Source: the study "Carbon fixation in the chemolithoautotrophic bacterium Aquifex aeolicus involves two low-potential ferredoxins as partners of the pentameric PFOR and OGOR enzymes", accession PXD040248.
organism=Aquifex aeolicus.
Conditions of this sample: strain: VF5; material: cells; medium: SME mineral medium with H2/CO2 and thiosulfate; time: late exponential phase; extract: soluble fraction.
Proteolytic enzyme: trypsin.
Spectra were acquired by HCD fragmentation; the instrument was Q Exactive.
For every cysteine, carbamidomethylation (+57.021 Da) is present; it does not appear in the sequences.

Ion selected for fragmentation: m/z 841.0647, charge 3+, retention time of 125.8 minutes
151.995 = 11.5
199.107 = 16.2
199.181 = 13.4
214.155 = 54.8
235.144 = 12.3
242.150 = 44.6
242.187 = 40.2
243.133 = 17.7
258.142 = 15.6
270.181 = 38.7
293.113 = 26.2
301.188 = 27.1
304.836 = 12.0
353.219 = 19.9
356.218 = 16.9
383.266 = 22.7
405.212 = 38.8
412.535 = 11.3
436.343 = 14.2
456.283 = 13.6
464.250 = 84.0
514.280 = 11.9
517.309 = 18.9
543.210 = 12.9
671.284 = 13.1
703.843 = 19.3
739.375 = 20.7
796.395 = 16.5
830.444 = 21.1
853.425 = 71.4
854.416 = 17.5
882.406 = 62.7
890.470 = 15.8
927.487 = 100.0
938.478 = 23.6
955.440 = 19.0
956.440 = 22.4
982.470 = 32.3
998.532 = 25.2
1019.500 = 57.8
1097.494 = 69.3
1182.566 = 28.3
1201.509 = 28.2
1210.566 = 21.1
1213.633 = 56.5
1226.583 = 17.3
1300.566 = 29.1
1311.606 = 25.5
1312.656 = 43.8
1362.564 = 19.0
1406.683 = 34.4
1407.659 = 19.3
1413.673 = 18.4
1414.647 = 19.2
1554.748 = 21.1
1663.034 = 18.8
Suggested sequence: KAIEDLGYEYEIDEGGGAFYGPK
How sure: confident
Runners-up: n/a
Molecular formula: C115H165N25O39
Precursor mass error: +1.0 ppm
Cleavages seen: 11 of 22
Protein match: Threonine--tRNA ligase (thrS, O67583)
Protein positions: 445-467
Taxon: Aquifex aeolicus
Fragment matches:
| m/z | ion |
|---|---|
| 301.188 | y3 |
| 464.250 | y4 |
| 703.843 | b12-H2O++ |
| 739.375 | y7 |
| 796.395 | y8 |
| 853.425 | y9 |
| 890.470 | b8 |
| 982.470 | y10 |
| 1019.500 | b9 |
| 1097.494 | y11 |
| 1182.566 | b10 |
| 1210.566 | y12 |
| 1311.606 | b11 |
| 1406.683 | b12-H2O |
| 1407.659 | b12-NH3 |